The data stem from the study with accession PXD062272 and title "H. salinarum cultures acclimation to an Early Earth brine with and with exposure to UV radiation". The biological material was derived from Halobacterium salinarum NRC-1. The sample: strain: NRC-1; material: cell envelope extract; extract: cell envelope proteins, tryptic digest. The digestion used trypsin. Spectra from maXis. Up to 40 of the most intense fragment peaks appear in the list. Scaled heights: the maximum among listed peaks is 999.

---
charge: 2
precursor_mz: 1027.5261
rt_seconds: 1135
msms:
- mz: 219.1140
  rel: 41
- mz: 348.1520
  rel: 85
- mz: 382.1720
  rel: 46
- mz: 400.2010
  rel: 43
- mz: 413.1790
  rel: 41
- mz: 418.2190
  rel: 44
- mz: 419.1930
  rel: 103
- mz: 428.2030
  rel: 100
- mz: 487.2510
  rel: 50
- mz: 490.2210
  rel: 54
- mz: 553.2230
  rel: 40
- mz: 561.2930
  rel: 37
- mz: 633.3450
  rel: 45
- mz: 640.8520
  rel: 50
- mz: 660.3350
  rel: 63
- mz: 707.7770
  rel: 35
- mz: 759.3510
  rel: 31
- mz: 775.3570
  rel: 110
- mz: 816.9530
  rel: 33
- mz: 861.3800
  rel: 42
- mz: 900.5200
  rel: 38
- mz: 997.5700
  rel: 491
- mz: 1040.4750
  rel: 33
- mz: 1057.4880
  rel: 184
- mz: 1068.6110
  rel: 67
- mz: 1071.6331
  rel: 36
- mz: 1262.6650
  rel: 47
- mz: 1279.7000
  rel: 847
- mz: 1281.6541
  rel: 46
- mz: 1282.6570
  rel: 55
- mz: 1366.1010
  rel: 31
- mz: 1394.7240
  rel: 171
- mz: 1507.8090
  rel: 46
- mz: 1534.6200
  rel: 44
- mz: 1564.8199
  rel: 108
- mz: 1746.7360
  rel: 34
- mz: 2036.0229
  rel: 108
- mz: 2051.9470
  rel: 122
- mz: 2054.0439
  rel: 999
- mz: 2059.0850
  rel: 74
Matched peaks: 900.5200 (y_8), 997.5700 (y_9), 1068.6110 (y_10), 1279.7000 (y_12), 1394.7240 (y_13), 1507.8090 (y_14), 1564.8199 (y_15), 219.1140 (b_2), 348.1520 (b_3), 419.1930 (b_4), 490.2210 (b_5), 660.3350 (b_7), 775.3570 (b_8), 1057.4880 (b_11), 1262.6650 (y_12-NH3), 1040.4750 (b_11-NH3), 2054.0439 (parent)
Proposed peptide: AFEAAGLDPNAPPTTLAELR (99%)
Modifications: none; Precursor mass error: -5.0 ppm; Bond coverage: 10 of 19; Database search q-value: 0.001; Protein match: ABC-type transport system periplasmic substrate-binding protein (Probable substrateglycerol-3-phosphate) (ugpB, Q9HHQ8); Organism: Halobacterium salinarum